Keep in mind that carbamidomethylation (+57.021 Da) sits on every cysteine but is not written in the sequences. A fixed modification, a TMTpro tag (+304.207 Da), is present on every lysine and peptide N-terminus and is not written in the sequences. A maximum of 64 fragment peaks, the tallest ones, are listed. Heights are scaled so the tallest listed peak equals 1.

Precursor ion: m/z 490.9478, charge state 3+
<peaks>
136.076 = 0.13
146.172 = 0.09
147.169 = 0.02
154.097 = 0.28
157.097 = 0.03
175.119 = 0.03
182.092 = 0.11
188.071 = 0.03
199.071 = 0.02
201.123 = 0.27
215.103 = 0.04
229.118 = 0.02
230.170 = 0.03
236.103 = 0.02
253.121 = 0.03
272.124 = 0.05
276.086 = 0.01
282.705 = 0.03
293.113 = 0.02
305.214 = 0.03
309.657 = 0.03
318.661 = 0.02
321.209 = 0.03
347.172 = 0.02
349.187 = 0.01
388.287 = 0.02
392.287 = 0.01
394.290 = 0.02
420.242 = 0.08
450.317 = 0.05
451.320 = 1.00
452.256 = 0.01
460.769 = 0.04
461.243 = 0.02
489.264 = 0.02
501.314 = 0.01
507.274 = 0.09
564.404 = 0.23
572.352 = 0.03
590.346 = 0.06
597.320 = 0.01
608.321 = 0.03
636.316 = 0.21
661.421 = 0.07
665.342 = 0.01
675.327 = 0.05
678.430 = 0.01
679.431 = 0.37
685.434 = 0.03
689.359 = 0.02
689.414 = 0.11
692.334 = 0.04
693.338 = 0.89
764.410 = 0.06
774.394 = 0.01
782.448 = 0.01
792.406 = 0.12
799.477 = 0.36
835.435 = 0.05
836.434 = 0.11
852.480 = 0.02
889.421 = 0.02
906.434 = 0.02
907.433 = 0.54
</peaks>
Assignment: DSEGVDIK, 99%
Modified residues: only the fixed ones
Theoretical neutral mass: 1469.8223 Da
Precursor error: -0.5 ppm
Share of listed intensity explained: 68%
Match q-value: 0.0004
Source protein: Band 4.1-like protein 2 (Epb41l2, O70318)
Location: 406-413
Assignments:
<peaks>
136.076 = 0.13 (none)
146.172 = 0.09 (none)
147.169 = 0.02 (none)
154.097 = 0.28 (none)
157.097 = 0.03 (int GV)
175.119 = 0.03 (none)
182.092 = 0.11 (none)
188.071 = 0.03 (none)
199.071 = 0.02 (none)
201.123 = 0.27 (int DI-CO)
215.103 = 0.04 (int VD)
229.118 = 0.02 (int DI)
230.170 = 0.03 (none)
236.103 = 0.02 (none)
253.121 = 0.03 (none)
272.124 = 0.05 (int GVD)
276.086 = 0.01 (none)
282.705 = 0.03 (y2 2+)
293.113 = 0.02 (none)
305.214 = 0.03 (intact tag)
309.657 = 0.03 (none)
318.661 = 0.02 (none)
321.209 = 0.03 (none)
347.172 = 0.02 (none)
349.187 = 0.01 (none)
388.287 = 0.02 (none)
392.287 = 0.01 (none)
394.290 = 0.02 (none)
420.242 = 0.08 (b1)
450.317 = 0.05 (none)
451.320 = 1.00 (y1)
452.256 = 0.01 (none)
460.769 = 0.04 (none)
461.243 = 0.02 (none)
489.264 = 0.02 (b2-H2O)
501.314 = 0.01 (none)
507.274 = 0.09 (b2)
564.404 = 0.23 (y2)
572.352 = 0.03 (none)
590.346 = 0.06 (none)
597.320 = 0.01 (none)
608.321 = 0.03 (a3)
636.316 = 0.21 (b3)
661.421 = 0.07 (y3-H2O)
665.342 = 0.01 (a4)
675.327 = 0.05 (b4-H2O)
678.430 = 0.01 (none)
679.431 = 0.37 (y3)
685.434 = 0.03 (none)
689.359 = 0.02 (none)
689.414 = 0.11 (none)
692.334 = 0.04 (none)
693.338 = 0.89 (b4)
764.410 = 0.06 (a5)
774.394 = 0.01 (b5-H2O)
782.448 = 0.01 (none)
792.406 = 0.12 (b5)
799.477 = 0.36 (none)
835.435 = 0.05 (none)
836.434 = 0.11 (none)
852.480 = 0.02 (none)
889.421 = 0.02 (b6-H2O)
906.434 = 0.02 (none)
907.433 = 0.54 (b6)
</peaks>

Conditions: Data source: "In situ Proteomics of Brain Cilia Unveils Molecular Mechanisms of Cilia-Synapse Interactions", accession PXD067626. Species: Mus musculus. Protein digestion was performed with trypsin. Frag. method: HCD.